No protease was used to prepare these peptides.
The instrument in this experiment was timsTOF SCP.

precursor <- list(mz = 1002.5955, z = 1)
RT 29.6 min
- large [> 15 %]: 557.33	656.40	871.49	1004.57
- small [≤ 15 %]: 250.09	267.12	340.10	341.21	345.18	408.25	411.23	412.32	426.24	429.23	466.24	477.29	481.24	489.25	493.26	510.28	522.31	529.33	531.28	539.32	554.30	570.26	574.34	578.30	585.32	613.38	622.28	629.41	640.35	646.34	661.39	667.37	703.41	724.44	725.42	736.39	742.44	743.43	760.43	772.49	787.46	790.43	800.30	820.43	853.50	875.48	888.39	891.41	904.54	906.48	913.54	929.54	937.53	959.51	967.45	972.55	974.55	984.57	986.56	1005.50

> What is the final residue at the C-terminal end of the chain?
Leucine or isoleucine, written L/I.

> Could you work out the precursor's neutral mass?
Take the m/z, subtract 1.00728, multiply what remains by 1, and you get 1001.588 Da.

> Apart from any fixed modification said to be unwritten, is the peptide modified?
No, nothing to report.

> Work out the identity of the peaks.
m/z 574.34: y5
m/z 703.41: y6
m/z 790.43: y7
m/z 429.23: b4
m/z 557.33: b5
m/z 656.40: b6
m/z 743.43: b7
m/z 871.49: b8
m/z 411.23: b4-H2O
m/z 539.32: b5-H2O
m/z 725.42: b7-H2O
m/z 853.50: b8-H2O
m/z 529.33: a5
m/z 984.57: prec-H2O
m/z 345.18: SEK internal

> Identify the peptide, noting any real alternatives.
{"VLSEKVSQL": "99%"}